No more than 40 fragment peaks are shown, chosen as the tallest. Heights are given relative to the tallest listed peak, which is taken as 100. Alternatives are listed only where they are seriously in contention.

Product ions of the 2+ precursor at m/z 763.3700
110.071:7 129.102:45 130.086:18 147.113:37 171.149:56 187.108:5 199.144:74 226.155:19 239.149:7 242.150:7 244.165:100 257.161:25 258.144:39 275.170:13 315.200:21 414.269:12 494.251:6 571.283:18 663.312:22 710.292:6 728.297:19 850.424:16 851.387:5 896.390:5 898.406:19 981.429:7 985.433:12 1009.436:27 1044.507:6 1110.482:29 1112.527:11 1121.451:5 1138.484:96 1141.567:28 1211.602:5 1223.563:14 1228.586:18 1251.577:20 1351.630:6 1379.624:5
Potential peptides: {"EYRVDGMSAEIQK": "99%"}
Formula: C64H104N18O23S
Share of listed intensity explained: 44%
Precursor neutral mass: 1524.725 Da
Order not fixed by the main ion series: E1-D5, G6-M7, S8-A9
Interpreted peaks:
* 147.113 = y1 +K
* 275.170 = y2 +Q
* 663.312 = b5
* 851.387 = b7 +GM
* 1009.436 = b9 +SA
* 1138.484 = b10 +E
* 1251.577 = b11 +I
* 1379.624 = b12 +Q
* 129.102 = y1-H2O
* 130.086 = y1-NH3
* 257.161 = y2-H2O
* 258.144 = y2-NH3
* 1121.451 = b10-NH3
* 1110.482 = a10
* 1351.630 = a12

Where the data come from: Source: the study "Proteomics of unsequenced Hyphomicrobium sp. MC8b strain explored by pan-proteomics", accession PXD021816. The biological material was derived from Hyphomicrobium sp. MC8b. The sample: strain: MC8b; material: cells; medium: mineral minimal medium; time: exponential phase; genome: PRJEB40967. The protein sample was treated with trypsin for digestion. The data come from Q Exactive HF.